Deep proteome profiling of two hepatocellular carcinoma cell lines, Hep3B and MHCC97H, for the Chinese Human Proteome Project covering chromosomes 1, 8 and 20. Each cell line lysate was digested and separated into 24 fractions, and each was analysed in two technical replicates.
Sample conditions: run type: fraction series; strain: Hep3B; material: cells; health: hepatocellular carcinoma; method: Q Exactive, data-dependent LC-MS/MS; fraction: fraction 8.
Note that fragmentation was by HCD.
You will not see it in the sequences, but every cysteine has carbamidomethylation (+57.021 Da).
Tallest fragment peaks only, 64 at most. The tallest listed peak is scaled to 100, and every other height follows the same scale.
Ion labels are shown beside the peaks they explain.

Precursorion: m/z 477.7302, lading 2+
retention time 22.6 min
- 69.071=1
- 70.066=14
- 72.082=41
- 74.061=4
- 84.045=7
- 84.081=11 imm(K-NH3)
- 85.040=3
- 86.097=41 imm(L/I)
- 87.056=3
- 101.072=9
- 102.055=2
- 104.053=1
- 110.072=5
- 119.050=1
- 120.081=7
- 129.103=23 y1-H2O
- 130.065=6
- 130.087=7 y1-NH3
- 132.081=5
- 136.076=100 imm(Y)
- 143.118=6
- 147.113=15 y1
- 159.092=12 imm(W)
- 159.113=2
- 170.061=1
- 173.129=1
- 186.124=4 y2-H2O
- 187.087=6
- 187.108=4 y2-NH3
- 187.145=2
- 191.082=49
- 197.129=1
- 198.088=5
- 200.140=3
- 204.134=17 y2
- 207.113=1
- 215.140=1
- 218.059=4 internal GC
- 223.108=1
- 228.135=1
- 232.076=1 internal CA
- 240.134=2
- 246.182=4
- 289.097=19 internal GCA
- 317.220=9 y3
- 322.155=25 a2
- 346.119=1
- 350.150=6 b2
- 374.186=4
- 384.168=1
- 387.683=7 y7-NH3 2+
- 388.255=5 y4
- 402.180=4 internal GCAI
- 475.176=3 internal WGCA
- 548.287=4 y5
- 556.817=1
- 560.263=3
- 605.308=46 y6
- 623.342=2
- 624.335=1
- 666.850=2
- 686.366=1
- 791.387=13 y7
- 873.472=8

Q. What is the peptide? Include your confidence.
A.
#1 YWGCAIGK (confidence 0.99)

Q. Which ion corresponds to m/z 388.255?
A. m/z 388.255 is identified as y4, representing the last 4 residues (AIGK), charge 1+.

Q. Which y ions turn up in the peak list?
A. y1, y2, y3, y4, y5, y6 and y7.

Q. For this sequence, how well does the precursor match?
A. Error +3.1 ppm vs. calculated m/z 477.7287.

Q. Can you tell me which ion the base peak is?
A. Peak at m/z 136.076, assigned imm(Y): the immonium ion of tyrosine.